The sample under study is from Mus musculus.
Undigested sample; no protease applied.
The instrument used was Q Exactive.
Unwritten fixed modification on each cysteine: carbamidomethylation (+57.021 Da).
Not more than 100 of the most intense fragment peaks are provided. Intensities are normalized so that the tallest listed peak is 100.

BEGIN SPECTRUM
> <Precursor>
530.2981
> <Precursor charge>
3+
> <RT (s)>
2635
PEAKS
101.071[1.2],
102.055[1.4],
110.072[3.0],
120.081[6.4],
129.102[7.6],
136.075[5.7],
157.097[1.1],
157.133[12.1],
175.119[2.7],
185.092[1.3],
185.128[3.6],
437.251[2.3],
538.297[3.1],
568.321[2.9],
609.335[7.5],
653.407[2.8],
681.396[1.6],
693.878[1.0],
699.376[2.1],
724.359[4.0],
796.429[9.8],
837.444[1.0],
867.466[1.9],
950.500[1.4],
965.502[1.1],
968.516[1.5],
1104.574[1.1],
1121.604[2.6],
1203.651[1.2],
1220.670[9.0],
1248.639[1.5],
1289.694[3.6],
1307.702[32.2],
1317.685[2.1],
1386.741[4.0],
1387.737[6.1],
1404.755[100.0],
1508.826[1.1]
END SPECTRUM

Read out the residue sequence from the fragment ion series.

Neutral mass 1587.872 Da (precursor m/z 530.2981, 3+).

y series read C-terminus first; origin at water plus a proton (19.018):
y1 175.119: +156.101 = R
y3 437.251: +262.132 = a gap consistent with V + Y
y4 538.297: +101.046 = T
y5 609.335: +71.038 = A
y6 724.359: +115.024 = D
y7 837.444: +113.085 = L/I
y8 965.502: +128.058 = Q
y9 1121.604: +156.102 = R
y10 1220.670: +99.066 = V
y11 1307.702: +87.032 = S
y12 1404.755: +97.053 = P
From the final y ion to the whole peptide (MH+): 184.12 = a gap consistent with A + L/I

Reading, N- to C-terminus: [gap 184.12]PSVRQLDAT[gap 262.132]R (unresolved stretches are given as masses). Any L could be I.

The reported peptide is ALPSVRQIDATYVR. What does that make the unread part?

184.12 = AL (calculated 184.121)
262.132 = YV (calculated 262.132)
Total: 1587.873 Da calculated, 1587.872 Da from the precursor.

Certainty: 99%
Identified fragments: y1 (175.119), y3 (437.251), y4 (538.297), y5 (609.335), y6 (724.359), y7 (837.444), y8 (965.502), y9 (1121.604), y10 (1220.670), y11 (1307.702), y12 (1404.755), b2 (185.128), y9-NH3 (1104.574), y10-NH3 (1203.651), y11-H2O (1289.694), y12-H2O (1386.741), y12-NH3 (1387.737), y12-H2O 2+ (693.878), b13-NH3 2+ (699.376), a2 (157.133), int(PS-CO) (157.097), int(PS) (185.092), int(PSVRQ) (568.321), imm(Q) (101.071), imm(Y) (136.075)